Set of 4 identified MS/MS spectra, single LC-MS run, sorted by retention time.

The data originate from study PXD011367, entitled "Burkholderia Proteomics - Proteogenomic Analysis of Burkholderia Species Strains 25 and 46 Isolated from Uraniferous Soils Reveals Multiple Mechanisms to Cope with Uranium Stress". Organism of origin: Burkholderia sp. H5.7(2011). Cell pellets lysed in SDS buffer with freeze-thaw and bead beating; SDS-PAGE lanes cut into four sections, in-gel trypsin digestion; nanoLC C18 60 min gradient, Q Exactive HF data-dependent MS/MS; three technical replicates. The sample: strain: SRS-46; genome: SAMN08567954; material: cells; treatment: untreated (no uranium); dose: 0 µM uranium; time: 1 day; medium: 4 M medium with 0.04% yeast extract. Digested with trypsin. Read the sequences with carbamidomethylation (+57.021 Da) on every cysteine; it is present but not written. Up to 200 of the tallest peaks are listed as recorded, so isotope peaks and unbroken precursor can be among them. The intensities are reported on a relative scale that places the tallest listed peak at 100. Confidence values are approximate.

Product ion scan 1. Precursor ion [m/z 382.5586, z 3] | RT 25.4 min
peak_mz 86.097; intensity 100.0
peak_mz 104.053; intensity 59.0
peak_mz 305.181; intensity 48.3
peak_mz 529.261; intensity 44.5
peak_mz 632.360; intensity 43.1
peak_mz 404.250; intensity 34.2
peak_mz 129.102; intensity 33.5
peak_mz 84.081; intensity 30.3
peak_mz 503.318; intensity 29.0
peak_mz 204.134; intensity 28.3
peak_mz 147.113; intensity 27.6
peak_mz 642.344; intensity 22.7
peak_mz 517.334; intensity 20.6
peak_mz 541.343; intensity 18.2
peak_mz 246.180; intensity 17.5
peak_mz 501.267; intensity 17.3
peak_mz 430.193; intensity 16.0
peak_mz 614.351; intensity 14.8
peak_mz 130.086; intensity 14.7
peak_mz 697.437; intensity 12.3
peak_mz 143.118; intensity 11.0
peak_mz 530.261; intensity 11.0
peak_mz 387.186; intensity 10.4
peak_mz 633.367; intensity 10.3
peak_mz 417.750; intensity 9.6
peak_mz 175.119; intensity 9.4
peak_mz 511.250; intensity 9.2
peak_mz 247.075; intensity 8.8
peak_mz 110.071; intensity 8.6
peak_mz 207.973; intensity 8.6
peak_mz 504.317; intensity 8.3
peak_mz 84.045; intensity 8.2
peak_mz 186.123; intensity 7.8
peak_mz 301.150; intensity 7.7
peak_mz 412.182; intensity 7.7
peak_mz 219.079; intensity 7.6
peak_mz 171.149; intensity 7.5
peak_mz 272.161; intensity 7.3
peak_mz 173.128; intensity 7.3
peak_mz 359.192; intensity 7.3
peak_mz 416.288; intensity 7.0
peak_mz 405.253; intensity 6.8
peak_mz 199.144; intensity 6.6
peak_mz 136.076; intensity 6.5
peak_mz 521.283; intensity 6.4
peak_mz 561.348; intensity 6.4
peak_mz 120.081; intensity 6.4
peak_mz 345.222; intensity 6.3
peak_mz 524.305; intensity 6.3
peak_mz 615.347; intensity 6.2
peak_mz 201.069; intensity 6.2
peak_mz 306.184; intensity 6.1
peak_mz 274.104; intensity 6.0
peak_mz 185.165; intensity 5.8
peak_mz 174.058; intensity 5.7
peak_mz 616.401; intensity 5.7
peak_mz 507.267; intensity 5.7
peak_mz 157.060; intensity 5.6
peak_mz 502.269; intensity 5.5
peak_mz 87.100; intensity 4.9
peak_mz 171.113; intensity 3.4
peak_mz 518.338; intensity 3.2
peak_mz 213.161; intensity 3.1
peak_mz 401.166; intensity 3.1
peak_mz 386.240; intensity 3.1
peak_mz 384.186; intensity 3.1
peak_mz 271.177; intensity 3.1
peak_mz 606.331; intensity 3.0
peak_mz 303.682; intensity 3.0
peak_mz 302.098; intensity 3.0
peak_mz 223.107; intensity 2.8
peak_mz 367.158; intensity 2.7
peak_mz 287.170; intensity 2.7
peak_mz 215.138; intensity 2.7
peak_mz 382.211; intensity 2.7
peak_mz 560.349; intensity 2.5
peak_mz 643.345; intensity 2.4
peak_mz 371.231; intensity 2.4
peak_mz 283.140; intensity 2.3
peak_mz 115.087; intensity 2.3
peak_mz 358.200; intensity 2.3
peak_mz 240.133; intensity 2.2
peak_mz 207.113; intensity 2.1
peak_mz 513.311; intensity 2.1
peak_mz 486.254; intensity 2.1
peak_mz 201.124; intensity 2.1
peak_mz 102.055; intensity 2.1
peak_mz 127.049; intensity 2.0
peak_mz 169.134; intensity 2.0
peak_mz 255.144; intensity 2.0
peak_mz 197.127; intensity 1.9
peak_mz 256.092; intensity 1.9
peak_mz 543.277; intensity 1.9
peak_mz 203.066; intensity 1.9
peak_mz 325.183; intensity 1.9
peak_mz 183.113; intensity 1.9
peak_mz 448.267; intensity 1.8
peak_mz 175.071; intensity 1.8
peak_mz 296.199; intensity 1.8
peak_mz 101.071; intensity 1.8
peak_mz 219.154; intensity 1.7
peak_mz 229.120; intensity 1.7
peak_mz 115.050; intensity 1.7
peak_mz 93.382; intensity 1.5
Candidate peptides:
* KGDEVIVVTGK picked at isotope +1 (prob. 99%)
Modified residues: none
Elemental formula: C50H89N13O17
Theoretical neutral mass: 1143.6499 Da
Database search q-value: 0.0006
Measured neutral mass: 1144.654 Da (M+1 peak)
Residues whose order the peaks leave open: K1-G2
Peak labels:
84.045,Imm-E-H2O
84.081,Imm-K-NH3
86.097,Imm-L/I
87.100,Imm-L/I M+1
102.055,Imm-E
129.102,y1-H2O
130.086,y1-NH3
147.113,y1
171.149,internal VV-CO
173.128,internal VT-CO
183.113,internal VT-H2O
185.165,internal VI-CO
186.123,b2
199.144,internal VV
201.124,internal VT
204.134,y2
213.161,internal VI
229.120,internal EV
283.140,b3-H2O
287.170,y3-H2O
301.150,b3
302.098,internal GDE
305.181,y3
306.184,y3 M+1
386.240,y4-H2O
401.166,internal GDEV
404.250,y4
405.253,y4 M+1
412.182,b4-H2O
430.193,b4
501.267,a5
502.269,a5 M+1
503.318,y5
504.317,y5 M+1
511.250,b5-H2O
529.261,b5
530.261,b5 M+1
614.351,a6
616.401,y6
642.344,b6
643.345,b6 M+1

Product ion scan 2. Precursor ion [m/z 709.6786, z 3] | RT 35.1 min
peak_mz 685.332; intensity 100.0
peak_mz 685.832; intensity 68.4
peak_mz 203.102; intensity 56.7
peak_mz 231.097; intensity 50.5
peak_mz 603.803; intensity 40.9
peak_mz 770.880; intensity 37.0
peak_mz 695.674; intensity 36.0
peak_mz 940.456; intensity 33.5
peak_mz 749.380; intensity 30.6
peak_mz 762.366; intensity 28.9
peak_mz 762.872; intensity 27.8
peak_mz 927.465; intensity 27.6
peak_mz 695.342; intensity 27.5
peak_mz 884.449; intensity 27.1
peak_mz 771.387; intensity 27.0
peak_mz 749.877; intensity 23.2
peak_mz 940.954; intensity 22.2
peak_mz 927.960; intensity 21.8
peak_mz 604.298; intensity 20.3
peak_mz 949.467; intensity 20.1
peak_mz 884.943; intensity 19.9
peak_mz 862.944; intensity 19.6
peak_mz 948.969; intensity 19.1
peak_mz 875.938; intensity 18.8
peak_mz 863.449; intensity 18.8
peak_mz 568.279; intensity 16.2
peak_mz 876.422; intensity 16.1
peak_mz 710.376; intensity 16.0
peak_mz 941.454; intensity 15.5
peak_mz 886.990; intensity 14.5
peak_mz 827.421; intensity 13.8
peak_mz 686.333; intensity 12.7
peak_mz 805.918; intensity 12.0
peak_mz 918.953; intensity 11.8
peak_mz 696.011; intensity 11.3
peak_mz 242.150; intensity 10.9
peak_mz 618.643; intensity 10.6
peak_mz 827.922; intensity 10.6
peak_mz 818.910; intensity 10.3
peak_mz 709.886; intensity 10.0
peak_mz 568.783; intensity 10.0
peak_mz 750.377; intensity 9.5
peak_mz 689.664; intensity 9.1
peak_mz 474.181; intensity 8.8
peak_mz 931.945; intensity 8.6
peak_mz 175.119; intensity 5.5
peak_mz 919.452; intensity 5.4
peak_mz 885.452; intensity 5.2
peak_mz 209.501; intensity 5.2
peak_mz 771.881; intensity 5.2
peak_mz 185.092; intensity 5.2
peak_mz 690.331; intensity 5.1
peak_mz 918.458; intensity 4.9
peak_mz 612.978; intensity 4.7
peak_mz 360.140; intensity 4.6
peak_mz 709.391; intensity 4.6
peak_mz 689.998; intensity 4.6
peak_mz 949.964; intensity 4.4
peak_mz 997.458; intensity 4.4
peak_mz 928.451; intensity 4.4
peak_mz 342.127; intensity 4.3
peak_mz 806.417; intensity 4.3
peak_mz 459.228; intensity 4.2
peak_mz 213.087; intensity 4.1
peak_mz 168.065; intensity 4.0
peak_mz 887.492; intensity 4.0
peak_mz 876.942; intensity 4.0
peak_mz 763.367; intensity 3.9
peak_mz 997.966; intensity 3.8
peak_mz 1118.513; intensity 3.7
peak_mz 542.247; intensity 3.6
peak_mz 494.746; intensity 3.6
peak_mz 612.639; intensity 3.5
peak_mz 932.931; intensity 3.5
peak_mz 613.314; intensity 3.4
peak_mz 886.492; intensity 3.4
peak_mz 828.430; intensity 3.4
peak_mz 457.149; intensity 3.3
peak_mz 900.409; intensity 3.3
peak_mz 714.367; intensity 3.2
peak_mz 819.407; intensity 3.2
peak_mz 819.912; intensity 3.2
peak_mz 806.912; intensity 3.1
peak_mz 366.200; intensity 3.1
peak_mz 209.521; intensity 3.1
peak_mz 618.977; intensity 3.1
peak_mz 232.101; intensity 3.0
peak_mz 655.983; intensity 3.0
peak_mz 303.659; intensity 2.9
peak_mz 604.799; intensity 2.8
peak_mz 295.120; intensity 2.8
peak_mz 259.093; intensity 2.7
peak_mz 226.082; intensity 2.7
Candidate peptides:
* TEENLK(+43.01)YAFAGESQANRR (prob. 90%)
Modified residues: carbamylation on K6
Elemental formula: C89H139N29O32
Theoretical neutral mass: 2126.0141 Da
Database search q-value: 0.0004
Measured neutral mass: 2126.014 Da
Residues whose order the peaks leave open: T1-E2, G11-E12, S13-R17
Peak labels:
175.119,y1
203.102,a2
213.087,b2-H2O
231.097,b2
232.101,b2 M+1
259.093,internal EE
342.127,b3-H2O
360.140,b3
366.200,y6^2
457.149,b4-NH3
459.228,y8^2
474.181,b4
494.746,y9^2
568.279,y10^2
568.783,y10^2 M+1
603.803,y11^2
685.332,y12^2
685.832,y12^2 M+1
686.333,y12^2 M+2
714.367,y6-NH3
762.366,y13-NH3^2
762.872,y13-NH3^2 M+1
763.367,y13-NH3^2 M+2
770.880,y13^2
771.387,y13^2 M+1
818.910,y14-NH3^2
819.407,y14-NH3^2 M+1
819.912,y14-NH3^2 M+2
827.421,y14^2
827.922,y14^2 M+1
828.430,y14^2 M+2
875.938,y15-NH3^2
884.449,y15^2
884.943,y15^2 M+1
885.452,y15^2 M+2
900.409,y8-NH3
940.456,y16-NH3^2
940.954,y16-NH3^2 M+1
941.454,y16-NH3^2 M+2
948.969,y16^2
949.467,y16^2 M+1
949.964,y16^2 M+2
1118.513,y10-NH3

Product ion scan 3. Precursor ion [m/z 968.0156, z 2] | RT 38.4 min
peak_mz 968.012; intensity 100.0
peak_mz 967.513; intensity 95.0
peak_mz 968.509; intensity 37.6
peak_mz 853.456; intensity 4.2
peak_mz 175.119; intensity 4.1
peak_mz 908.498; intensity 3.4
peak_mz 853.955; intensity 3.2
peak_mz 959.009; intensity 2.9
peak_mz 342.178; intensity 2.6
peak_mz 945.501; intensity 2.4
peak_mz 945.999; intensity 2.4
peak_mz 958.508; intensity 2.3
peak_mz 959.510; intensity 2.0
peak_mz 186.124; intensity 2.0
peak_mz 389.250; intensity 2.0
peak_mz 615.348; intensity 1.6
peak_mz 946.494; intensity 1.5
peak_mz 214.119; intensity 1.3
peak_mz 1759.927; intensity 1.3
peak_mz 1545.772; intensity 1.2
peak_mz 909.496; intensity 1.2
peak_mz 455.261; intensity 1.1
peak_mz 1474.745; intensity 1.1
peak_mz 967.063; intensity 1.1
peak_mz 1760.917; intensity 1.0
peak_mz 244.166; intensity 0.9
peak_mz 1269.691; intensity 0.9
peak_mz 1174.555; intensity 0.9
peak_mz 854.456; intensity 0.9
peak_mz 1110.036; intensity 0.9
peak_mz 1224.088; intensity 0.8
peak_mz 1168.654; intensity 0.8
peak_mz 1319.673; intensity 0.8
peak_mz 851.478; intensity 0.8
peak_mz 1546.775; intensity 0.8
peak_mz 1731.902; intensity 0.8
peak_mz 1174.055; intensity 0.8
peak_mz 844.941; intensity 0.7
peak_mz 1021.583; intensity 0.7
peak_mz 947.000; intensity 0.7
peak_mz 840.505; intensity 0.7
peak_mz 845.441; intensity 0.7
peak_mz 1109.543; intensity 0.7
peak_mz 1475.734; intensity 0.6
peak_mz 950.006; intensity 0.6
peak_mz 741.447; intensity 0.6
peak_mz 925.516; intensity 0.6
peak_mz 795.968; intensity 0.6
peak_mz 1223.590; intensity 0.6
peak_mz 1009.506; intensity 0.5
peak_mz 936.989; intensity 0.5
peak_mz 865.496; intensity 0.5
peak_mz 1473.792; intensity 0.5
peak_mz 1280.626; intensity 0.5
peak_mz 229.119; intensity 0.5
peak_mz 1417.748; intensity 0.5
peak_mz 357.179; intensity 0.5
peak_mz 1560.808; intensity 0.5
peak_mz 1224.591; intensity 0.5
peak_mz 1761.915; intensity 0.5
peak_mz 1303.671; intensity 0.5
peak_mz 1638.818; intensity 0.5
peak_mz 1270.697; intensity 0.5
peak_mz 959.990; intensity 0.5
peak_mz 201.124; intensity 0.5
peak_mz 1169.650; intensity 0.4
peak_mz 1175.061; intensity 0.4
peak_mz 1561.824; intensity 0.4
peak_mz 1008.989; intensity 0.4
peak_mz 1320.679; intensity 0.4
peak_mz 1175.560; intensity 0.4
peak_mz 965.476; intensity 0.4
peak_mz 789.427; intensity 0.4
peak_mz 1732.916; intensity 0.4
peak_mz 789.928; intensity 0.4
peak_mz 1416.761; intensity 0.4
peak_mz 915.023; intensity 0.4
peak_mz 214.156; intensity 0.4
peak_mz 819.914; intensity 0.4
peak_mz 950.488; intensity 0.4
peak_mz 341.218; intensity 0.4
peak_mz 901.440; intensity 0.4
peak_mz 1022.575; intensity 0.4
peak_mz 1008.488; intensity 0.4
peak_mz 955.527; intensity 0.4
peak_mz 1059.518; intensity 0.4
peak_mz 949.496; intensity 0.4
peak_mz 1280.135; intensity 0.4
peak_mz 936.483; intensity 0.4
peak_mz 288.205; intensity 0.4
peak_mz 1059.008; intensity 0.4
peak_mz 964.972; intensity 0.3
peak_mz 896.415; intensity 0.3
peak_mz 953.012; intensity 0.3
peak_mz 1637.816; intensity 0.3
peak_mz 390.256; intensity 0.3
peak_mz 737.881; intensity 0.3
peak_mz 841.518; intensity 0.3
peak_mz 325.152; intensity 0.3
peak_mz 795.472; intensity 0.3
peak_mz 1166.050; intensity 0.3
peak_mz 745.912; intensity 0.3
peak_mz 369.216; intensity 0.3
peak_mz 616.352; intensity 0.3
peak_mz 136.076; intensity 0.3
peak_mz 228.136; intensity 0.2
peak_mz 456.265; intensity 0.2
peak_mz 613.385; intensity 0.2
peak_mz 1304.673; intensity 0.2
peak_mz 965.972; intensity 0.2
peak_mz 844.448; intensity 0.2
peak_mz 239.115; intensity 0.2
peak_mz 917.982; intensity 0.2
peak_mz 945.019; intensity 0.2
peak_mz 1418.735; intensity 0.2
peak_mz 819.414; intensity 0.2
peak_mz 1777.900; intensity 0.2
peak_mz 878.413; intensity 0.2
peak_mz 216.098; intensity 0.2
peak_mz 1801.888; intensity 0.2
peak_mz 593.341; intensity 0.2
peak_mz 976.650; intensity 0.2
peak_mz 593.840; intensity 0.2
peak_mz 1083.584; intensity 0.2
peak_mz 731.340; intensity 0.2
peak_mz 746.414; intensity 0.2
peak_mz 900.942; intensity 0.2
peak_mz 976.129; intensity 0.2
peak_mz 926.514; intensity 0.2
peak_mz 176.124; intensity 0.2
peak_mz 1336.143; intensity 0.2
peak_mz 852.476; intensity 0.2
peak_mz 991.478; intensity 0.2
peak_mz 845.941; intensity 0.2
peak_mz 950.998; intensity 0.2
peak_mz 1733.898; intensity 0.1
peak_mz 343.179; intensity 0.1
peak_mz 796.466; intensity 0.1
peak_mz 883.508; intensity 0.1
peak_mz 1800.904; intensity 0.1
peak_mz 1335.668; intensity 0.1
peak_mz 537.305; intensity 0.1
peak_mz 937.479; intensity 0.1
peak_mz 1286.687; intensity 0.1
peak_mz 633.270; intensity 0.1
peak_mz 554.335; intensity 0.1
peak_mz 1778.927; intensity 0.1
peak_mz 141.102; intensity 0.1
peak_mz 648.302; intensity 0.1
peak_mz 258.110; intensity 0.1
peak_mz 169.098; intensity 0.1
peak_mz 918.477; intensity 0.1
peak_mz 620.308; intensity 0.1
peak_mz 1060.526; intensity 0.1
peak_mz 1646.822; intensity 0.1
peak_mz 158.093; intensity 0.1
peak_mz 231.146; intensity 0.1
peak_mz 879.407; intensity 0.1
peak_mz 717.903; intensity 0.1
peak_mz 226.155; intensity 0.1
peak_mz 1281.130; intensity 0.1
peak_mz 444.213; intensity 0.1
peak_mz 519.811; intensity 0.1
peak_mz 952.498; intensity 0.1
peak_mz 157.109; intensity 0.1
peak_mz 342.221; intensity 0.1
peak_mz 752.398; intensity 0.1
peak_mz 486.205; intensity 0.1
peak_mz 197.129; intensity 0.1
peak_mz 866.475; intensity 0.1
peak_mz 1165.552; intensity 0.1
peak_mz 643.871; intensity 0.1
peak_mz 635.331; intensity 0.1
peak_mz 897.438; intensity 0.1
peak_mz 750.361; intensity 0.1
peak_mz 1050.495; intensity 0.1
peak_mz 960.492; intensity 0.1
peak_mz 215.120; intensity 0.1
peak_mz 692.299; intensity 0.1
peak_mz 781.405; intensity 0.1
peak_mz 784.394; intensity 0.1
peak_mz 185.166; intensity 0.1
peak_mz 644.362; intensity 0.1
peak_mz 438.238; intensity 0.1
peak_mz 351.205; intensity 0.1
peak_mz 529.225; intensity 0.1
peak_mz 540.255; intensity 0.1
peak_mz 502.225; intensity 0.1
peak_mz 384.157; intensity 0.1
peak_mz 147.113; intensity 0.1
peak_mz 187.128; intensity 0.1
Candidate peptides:
* VEQSGFTFIGPRPETIR picked at isotope +1 (prob. 99%)
Modified residues: none
Elemental formula: C87H136N24O26
Theoretical neutral mass: 1933.0058 Da
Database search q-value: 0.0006
Measured neutral mass: 1934.017 Da (M+1 peak)
Residues whose order the peaks leave open: G5-F6, G10-R12, P13-E14
Peak labels:
157.109,y1-H2O
158.093,y1-NH3
175.119,y1
176.124,y1 M+1
201.124,a2
216.098,internal QS
229.119,b2
258.110,internal EQ
288.205,y2
357.179,b3
389.250,y3
390.256,y3 M+1
444.213,b4
519.811,y9^2
593.341,y10^2
593.840,y10^2 M+1
615.348,y5
616.352,y5 M+1
620.308,a6
643.871,y11^2
648.302,b6
731.340,b7-H2O
745.912,y13^2
746.414,y13^2 M+1
789.427,y14^2
789.928,y14^2 M+1
844.448,y15-H2O^2
844.941,y15-NH3^2
845.441,y15-NH3^2 M+1
845.941,y15-NH3^2 M+2
851.478,y7-NH3
852.476,y7-NH3 M+1
853.456,y15^2
853.955,y15^2 M+1
854.456,y15^2 M+2
878.413,b8-H2O
896.415,b8
908.498,y8-NH3
909.496,y8-NH3 M+1
917.982,y16^2
918.477,y16^2 M+1
925.516,y8
926.514,y8 M+1
958.508,precursor-H2O^2
959.009,precursor-H2O^2 M+1
959.510,precursor-H2O^2 M+2
967.513,precursor^2
968.012,precursor^2 M+1
968.509,precursor^2 M+2
991.478,b9-H2O
1009.506,b9
1021.583,y9-NH3
1168.654,y10-NH3
1169.650,y10-NH3 M+1
1269.691,y11-NH3
1270.697,y11-NH3 M+1
1319.673,b12
1320.679,b12 M+1
1416.761,y12-NH3
1473.792,y13-NH3
1545.772,b14
1546.775,b14 M+1
1560.808,y14-NH3
1561.824,y14-NH3 M+1
1646.822,b15
1731.902,a16
1732.916,a16 M+1
1759.927,b16
1760.917,b16 M+1
1761.915,b16 M+2

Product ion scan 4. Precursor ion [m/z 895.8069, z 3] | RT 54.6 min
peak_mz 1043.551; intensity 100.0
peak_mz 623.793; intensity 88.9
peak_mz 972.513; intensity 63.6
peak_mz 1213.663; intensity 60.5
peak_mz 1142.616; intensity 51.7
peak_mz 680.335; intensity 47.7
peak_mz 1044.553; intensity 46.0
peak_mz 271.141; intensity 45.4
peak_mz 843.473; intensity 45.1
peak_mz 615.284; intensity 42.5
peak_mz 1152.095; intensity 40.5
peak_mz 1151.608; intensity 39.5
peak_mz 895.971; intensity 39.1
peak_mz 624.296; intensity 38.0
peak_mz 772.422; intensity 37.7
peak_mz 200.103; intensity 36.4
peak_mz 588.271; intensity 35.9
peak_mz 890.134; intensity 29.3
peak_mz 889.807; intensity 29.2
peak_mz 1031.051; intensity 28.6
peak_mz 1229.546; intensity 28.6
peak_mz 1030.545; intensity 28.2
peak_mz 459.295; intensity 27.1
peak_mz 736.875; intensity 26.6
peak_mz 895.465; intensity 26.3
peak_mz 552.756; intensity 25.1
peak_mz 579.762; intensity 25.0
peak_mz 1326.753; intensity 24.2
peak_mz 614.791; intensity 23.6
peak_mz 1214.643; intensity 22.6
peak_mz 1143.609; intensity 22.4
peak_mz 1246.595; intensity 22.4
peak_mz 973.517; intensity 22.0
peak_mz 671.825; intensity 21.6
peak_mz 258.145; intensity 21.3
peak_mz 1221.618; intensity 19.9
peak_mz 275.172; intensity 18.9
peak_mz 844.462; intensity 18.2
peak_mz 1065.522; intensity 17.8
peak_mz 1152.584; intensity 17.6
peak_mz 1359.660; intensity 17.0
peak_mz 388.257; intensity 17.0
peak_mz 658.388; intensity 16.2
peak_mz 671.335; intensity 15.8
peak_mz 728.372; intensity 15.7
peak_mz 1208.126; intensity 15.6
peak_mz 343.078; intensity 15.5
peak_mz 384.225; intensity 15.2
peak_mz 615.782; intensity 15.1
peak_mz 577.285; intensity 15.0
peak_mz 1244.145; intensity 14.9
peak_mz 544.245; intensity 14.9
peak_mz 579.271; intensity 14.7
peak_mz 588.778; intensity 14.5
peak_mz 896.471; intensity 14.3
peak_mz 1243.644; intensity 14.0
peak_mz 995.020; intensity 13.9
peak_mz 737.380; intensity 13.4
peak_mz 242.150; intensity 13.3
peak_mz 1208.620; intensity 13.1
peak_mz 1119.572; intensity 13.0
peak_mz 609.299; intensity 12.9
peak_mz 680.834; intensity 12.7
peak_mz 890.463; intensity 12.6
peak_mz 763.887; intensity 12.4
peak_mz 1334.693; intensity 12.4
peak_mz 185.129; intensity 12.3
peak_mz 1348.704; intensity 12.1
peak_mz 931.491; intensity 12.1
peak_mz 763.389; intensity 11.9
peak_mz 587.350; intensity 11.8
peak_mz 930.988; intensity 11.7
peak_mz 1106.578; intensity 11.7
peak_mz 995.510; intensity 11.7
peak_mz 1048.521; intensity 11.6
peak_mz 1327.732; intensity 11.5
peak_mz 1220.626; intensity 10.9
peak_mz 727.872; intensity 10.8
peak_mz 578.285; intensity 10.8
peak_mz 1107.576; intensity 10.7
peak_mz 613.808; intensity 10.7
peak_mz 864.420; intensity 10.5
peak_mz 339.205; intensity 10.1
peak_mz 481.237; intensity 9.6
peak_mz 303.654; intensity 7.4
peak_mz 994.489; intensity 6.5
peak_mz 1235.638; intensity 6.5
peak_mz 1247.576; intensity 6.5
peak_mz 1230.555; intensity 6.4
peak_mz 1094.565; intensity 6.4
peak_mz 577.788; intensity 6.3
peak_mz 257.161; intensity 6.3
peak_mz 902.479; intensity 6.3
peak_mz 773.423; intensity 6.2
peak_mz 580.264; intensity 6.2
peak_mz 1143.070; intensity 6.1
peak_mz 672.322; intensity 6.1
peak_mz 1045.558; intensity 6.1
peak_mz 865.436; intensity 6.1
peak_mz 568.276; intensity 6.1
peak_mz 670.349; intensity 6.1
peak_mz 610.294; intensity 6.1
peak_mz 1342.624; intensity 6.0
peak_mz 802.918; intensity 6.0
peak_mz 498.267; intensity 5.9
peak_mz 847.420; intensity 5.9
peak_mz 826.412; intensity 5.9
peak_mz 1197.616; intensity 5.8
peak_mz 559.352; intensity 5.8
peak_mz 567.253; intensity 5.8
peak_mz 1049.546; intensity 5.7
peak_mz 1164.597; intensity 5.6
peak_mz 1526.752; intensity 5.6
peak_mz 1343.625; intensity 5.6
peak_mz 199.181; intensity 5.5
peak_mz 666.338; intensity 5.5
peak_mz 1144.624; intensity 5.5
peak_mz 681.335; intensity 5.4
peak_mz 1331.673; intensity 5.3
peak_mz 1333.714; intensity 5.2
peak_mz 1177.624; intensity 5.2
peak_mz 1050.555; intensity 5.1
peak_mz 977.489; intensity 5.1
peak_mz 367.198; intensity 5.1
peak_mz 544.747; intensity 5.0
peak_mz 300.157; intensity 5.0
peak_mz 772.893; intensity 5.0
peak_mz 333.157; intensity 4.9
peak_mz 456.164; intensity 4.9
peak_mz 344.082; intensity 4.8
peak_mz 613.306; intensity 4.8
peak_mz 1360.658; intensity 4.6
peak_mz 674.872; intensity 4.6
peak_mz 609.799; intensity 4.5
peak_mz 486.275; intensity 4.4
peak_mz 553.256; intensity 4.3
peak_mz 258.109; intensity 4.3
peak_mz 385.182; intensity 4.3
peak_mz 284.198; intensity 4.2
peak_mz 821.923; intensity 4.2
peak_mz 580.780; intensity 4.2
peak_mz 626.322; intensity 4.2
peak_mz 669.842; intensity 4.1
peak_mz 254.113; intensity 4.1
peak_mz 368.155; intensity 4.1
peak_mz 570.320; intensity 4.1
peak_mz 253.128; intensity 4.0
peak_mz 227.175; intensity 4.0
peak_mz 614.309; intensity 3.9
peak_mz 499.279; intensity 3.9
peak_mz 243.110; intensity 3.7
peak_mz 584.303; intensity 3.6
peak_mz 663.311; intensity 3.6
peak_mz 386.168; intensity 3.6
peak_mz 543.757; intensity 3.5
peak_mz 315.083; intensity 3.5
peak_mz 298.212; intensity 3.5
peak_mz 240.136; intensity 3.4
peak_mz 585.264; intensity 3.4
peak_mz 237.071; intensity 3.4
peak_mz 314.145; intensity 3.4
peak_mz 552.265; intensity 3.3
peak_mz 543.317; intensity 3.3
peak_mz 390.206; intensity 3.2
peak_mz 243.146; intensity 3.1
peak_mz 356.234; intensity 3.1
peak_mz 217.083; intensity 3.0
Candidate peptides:
* QAAINQAQGEAAAILAVAEANAQAIQK, carrying a sodium ion in place of a proton (+21.982 Da) at an undetermined site (prob. 90%)
Measured neutral mass: 2684.399 Da
Peak labels:
185.129,internal AI
199.181,internal IL-CO
200.103,b2
227.175,internal IL
242.150,internal IQ
243.110,internal NQ
243.146,a3
253.128,b3-H2O
254.113,b3-NH3
257.161,y2-H2O
258.145,y2-NH3
271.141,b3
275.172,y2
284.198,internal LAV
298.212,internal AIL
300.157,internal VAE
314.145,internal NQA
367.198,b4-NH3
384.225,b4
385.182,internal QAQG
386.168,internal AEAN
388.257,y3
459.295,y4
481.237,b5-NH3
498.267,b5
570.320,y5-NH3
587.350,y5
609.299,b6-NH3
626.322,b6
658.388,y6
680.335,b7-NH3
681.335,b7-NH3 M+1
772.422,y7
773.423,y7 M+1
843.473,y8
864.420,b9-H2O
889.807,precursor-H2O^3
890.134,precursor-H2O^3 M+1
890.463,precursor-H2O^3 M+2
902.479,y18^2
930.988,y19^2
931.491,y19^2 M+1
972.513,y9
973.517,y9 M+1
995.020,y20^2
1030.545,y21^2
1031.051,y21^2 M+1
1043.551,y10
1044.553,y10 M+1
1045.558,y10 M+2
1094.565,y22^2
1142.616,y11
1143.070,y23-NH3^2
1143.609,y11 M+1
1151.608,y23^2
1208.126,y24^2
1208.620,y24^2 M+1
1213.663,y12
1229.546,b13-NH3
1230.555,b13-NH3 M+1
1243.644,y25^2
1244.145,y25^2 M+1
1246.595,b13
1326.753,y13
1331.673,a14
1342.624,b14-NH3
1343.625,b14-NH3 M+1
1359.660,b14
1360.658,b14 M+1
1526.752,b16-NH3